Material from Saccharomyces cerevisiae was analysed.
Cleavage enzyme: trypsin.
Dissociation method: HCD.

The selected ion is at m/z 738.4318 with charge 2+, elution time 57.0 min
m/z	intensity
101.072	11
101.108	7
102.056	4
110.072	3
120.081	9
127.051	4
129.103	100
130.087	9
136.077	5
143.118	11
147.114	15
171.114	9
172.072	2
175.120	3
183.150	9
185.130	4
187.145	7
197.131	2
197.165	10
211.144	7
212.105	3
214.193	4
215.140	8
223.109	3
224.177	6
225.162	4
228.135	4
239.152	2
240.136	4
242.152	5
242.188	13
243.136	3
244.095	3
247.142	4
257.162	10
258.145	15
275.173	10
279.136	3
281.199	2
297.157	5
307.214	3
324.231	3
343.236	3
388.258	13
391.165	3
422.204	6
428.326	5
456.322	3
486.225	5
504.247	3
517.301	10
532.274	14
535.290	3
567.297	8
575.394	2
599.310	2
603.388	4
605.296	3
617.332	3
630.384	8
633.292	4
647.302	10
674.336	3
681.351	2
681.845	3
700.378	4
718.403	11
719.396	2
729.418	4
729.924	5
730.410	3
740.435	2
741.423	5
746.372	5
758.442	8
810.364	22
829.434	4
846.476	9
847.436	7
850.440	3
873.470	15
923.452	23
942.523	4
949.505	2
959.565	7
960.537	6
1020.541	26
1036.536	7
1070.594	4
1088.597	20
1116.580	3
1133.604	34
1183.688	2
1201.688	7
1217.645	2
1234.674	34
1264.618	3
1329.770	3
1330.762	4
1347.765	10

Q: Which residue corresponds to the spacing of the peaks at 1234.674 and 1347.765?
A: The spacing of 113.091 matches leucine or isoleucine (L/I), whose residue mass is 113.084.

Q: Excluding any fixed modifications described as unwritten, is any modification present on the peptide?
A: No, there is none to report.

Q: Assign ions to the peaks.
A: 147.114 = y1, 275.173 = y2, 388.258 = y3, 517.301 = y4, 630.384 = y5, 758.442 = y6, 873.470 = y7, 1020.541 = y8, 1234.674 = y10, 1347.765 = y11, 242.188 = b2, 343.236 = b3, 456.322 = b4, 603.388 = b5, 846.476 = b7, 959.565 = b8, 1088.597 = b9, 1201.688 = b10, 129.103 = y1-H2O, 130.087 = y1-NH3, 257.162 = y2-H2O, 258.145 = y2-NH3, 740.435 = y6-H2O, 741.423 = y6-NH3, 1217.645 = y10-NH3, 224.177 = b2-H2O, 225.162 = b2-NH3, 942.523 = b8-NH3, 1070.594 = b9-H2O, 1183.688 = b10-H2O, 101.108 = a1, 214.193 = a2, 428.326 = a4, 575.394 = a5, 729.418 = parent-H2O^2+, 729.924 = parent-NH3^2+, 187.145 = int LT-CO, 197.131 = int LT-H2O, 215.140 = int LT, 242.152 = int QL, 243.136 = int LE, 244.095 = int DQ, 391.165 = int FDQ, 486.225 = int DQLE, 504.247 = int LFDQ, 101.072 = imm Q, 102.056 = imm E, 120.081 = imm F

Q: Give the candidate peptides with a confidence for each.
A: KLTLFDQLELQK 99%

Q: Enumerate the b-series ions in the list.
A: b2, b3, b4, b5, b7, b8, b9 and b10.

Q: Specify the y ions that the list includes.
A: y1, y2, y3, y4, y5, y6, y7, y8, y10 and y11.